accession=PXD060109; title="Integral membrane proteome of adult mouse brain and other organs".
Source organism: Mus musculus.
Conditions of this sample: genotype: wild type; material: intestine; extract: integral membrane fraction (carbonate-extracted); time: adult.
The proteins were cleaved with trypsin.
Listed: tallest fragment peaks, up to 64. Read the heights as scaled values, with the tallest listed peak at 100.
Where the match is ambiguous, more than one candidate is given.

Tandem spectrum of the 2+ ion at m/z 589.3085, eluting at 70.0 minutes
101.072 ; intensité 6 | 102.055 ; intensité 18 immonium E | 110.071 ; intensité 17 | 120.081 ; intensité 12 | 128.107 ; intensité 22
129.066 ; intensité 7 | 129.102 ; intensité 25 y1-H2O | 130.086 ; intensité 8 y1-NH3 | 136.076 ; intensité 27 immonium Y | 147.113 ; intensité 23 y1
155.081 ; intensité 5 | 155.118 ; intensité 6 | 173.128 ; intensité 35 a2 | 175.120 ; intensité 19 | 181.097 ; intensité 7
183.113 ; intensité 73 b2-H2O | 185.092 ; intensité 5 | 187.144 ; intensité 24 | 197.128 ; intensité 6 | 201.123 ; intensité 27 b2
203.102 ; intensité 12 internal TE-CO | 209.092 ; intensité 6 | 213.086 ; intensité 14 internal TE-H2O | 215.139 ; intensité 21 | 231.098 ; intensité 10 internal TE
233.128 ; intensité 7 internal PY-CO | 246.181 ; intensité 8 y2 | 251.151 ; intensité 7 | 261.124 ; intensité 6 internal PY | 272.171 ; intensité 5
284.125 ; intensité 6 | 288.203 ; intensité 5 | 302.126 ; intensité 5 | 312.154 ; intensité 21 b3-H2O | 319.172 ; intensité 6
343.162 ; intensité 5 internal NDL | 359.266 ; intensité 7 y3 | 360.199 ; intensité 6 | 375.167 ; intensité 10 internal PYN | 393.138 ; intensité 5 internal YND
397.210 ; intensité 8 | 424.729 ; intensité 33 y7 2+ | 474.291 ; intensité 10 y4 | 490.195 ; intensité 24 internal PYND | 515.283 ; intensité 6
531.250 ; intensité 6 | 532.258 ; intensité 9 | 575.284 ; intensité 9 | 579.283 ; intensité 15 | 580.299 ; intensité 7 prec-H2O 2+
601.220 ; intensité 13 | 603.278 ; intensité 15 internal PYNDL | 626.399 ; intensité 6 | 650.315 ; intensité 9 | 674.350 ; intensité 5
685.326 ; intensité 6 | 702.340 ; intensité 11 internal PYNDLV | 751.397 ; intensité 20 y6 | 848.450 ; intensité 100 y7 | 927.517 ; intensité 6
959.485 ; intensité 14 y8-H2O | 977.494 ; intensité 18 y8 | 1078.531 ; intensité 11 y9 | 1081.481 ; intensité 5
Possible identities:
1. VTEPYNDLVK | 99%
Molecular formula: C53H84N12O18
Calculated monoisotopic mass: 1176.6027 Da
Precursor mass error: -0.2 ppm
Explained intensity: 66%
Bond coverage: 8 of 9
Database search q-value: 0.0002
Protein match: Metal transporter CNNM4 (Cnnm4, Q69ZF7)
Protein positions: 344-353
Observed mass: 1176.602 Da